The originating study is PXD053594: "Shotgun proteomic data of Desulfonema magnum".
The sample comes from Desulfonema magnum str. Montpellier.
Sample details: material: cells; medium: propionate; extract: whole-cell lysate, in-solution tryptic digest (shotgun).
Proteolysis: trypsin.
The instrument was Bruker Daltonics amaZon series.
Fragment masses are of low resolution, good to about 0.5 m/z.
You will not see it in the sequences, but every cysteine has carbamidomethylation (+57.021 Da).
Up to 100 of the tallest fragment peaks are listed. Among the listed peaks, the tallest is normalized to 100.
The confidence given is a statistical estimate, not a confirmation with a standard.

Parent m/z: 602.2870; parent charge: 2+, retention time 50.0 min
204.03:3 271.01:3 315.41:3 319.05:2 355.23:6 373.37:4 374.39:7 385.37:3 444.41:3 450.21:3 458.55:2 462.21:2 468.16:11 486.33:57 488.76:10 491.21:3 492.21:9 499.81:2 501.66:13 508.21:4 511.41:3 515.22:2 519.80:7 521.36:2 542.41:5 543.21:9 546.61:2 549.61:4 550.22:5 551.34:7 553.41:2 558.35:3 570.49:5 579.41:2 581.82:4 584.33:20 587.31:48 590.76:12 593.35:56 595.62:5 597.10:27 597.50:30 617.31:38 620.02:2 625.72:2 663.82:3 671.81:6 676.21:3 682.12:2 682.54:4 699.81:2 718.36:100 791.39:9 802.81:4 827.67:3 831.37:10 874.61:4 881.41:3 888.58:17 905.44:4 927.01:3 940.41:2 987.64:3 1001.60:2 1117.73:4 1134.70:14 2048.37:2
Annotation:
- y2, 204.03
- y3, 319.05
- b4-H2O, 355.23
- b4, 373.37
- b5-H2O, 468.16
- b5, 486.33
- y10-H2O(2+), 492.21
- y10(2+), 501.66
- b6, 587.31
- precursor-H2O(2+), 593.35
- y6, 617.31
- y7, 718.36
- y8, 831.37
- y9, 888.58
- y10, 1001.60
Best candidate: SDLGLTPSNDGK
Conf.: very strong, 99%
Modified residues: none
Backbone bonds with an ion: 7 of 11
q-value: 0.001
Source protein: Ribosome-recycling factor (frr, A0A975BPT4)
Protein's organism: Desulfonema magnum
Neutral mass: 1202.559 Da